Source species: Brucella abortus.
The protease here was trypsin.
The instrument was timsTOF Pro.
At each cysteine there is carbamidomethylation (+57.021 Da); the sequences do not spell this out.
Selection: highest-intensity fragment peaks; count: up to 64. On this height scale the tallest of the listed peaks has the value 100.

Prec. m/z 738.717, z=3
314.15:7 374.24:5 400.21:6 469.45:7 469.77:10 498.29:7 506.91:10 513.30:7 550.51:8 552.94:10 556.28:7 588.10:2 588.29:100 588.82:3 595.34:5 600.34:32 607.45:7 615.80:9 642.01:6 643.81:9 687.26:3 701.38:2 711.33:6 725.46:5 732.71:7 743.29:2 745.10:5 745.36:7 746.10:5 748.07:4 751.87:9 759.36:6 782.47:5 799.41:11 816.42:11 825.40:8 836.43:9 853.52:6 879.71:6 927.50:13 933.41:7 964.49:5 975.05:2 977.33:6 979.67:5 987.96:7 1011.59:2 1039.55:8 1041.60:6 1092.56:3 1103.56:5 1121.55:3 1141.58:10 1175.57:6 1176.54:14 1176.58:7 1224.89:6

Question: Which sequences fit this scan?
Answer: GKDVIVLGAGEPDFDTPENIK [high, 99%]

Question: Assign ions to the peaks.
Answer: 374.24 y3; 600.34 y5; 701.38 y6; 816.42 y7; 1175.57 y10; 588.29 y10++; 745.36 y14++; 400.21 b4; 513.30 b5; 725.46 b7; 782.47 b8; 853.52 b9; 643.81 y11-H2O++; 595.34 b6-NH3; 732.71 precursor-H2O+++

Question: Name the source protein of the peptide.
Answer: Aminotransferase (aspC, Q57C18), residues 30 to 50.

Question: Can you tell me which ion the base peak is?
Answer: The ion observed at m/z 588.29 is y10++. It represents the last 10 residues (PDFDTPENIK), charge 2+.

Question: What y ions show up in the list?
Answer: y3, y5, y6, y7, y10 and y14.

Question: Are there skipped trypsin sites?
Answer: 1: after K2.